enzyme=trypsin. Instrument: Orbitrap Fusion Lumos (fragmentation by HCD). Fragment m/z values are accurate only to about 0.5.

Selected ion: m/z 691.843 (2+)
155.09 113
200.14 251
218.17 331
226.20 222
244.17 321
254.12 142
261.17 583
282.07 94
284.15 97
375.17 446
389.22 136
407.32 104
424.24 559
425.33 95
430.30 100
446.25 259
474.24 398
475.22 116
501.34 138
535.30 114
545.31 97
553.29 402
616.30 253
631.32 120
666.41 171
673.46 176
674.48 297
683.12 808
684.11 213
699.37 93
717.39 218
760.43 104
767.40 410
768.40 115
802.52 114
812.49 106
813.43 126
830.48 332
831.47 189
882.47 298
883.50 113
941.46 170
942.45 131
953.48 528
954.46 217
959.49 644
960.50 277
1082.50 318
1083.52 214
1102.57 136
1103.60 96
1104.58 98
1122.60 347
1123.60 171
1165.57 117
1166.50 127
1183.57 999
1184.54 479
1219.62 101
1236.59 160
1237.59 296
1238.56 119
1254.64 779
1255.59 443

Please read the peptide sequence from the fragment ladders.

The precursor's neutral mass is 1381.671 Da, given m/z 691.843 and charge 2+.

y series, reading in from the C-terminus, initial value water plus a proton (19.018):
y2 261.17: +242.15 = a mass that would fit E + L/I, or K/Q + N
y3 424.24: +163.07 = Y
y4 553.29: +129.05 = E
y5 666.41: +113.12 = L/I
y6 767.40: +100.99 = T
y7 882.47: +115.07 = D
y8 953.48: +71.01 = A
y9 1082.50: +129.02 = E
y10 1183.57: +101.07 = T
y11 1254.64: +71.07 = A
Taking the last y ion from MH+ leaves 128.04 = K/Q

b series (read from the N-terminus; start 1.007, a proton):
b2 200.14: +199.13 = a mass that would fit A + K/Q
b4 430.30: +230.16 = a mass that would fit D + D, or E + T, or M + V
b5 501.34: +71.04 = A
b6 616.30: +114.96 = D
b7 717.39: +101.09 = T
b8 830.48: +113.09 = L/I
b9 959.49: +129.01 = E
b10 1122.60: +163.11 = Y
b11 1236.59: +113.99 = N
What remains between the final b ion and the whole peptide (MH+, less water)? 128.08 = K/Q

KATEADTLEYNK, calculated mass 1381.673 Da, is the peptide that was matched. The steps do not tell L from I or K from Q, so the letters chosen there are not shown by the ladders.

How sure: 99%
Fragment matches: b2 (200.14) | y2-NH3 (244.17) | y2 (261.17) | b3-NH3 (284.15) | y3 (424.24) | y3 iso1 (425.33) | b4 (430.30) | b5 (501.34) | y4-H2O (535.30) | y4 (553.29) | b6 (616.30) | y5 (666.41) | precursor-H2O^2+ (683.12) | b7-H2O (699.37) | b7 (717.39) | y6 (767.40) | y6 iso1 (768.40) | b8-H2O (812.49) | b8-NH3 (813.43) | b8 (830.48) | b8 iso1 (831.47) | y7 (882.47) | y7 iso1 (883.50) | b9-H2O (941.46) | y8 (953.48) | y8 iso1 (954.46) | b9 (959.49) | b9 iso1 (960.50) | y9 (1082.50) | y9 iso1 (1083.52) | b10-H2O (1104.58) | b10 (1122.60) | b10 iso1 (1123.60) | y10-H2O (1165.57) | y10-NH3 (1166.50) | y10 (1183.57) | y10 iso1 (1184.54) | b11-NH3 (1219.62) | b11 (1236.59) | y11-NH3 (1237.59) | y11-NH3 iso1 (1238.56) | y11 (1254.64) | y11 iso1 (1255.59)